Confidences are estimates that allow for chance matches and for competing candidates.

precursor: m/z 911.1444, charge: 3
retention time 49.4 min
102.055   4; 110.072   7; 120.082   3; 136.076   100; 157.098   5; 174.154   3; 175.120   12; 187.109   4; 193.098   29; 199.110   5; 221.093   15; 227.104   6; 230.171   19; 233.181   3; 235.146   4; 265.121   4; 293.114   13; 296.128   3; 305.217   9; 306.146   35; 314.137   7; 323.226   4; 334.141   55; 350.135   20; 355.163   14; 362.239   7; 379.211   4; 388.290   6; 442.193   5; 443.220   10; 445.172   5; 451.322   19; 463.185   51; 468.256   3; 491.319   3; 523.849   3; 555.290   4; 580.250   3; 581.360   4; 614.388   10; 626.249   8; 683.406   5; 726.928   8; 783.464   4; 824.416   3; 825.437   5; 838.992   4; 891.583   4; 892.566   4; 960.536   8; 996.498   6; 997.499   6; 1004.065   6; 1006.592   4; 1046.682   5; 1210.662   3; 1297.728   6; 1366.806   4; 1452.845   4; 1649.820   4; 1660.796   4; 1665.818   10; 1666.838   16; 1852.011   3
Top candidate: (+42.01)-AGYEYVSPEQLSGFDK(+304.21)YK(+304.21)
Confidence in the match: 99%
Modifications: acetylation on the N-terminus, a TMTpro tag on K16 and a TMTpro tag on K18 | Formula: C114[13C]14H189N23[15N]4O38 | Precursor error: +2.8 ppm | Explained intensity: 73% | Backbone bonds with an ion: 12 of 17 | Source protein: Ethanolaminephosphotransferase 1 (Selenoi, Q80TA1) | Protein positions: 2-19 | Organism: Mus musculus | Order not fixed by the main ion series: A1-Y3, P8-Q10, G13-F14
Peaks accounted for: {"E immonium": 102.055, "F immonium": 120.082, "Y immonium": 136.076, "internal VS": 187.109, "internal GY-CO": 193.098, "internal PE-CO": 199.110, "internal GY": 221.093, "internal PE": 227.104, "internal YE-CO": 265.121, "internal YE": 293.114, "internal SPE-H2O": 296.128, "tag ion": 305.217, "a3": 306.146, "internal SPE": 314.137, "b3": 334.141, "internal GYE": 350.135, "internal PEQ": 355.163, "internal SPEQ": 442.193, "b4-H2O": 445.172, "y1": 451.322, "b4": 463.185, "y3²⁺": 523.849, "y4²⁺": 581.360, "y2": 614.388, "b5": 626.249, "y6²⁺": 683.406, "y7²⁺": 726.928, "y8²⁺": 783.464, "y9-NH3²⁺": 838.992, "y11²⁺": 960.536, "y12²⁺": 1004.065, "y3": 1046.682, "y7": 1452.845}

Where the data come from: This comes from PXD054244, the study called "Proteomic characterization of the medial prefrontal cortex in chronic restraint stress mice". The material is from Mus musculus. The protein sample was treated with trypsin for digestion. The peptides were measured on Orbitrap Fusion Lumos.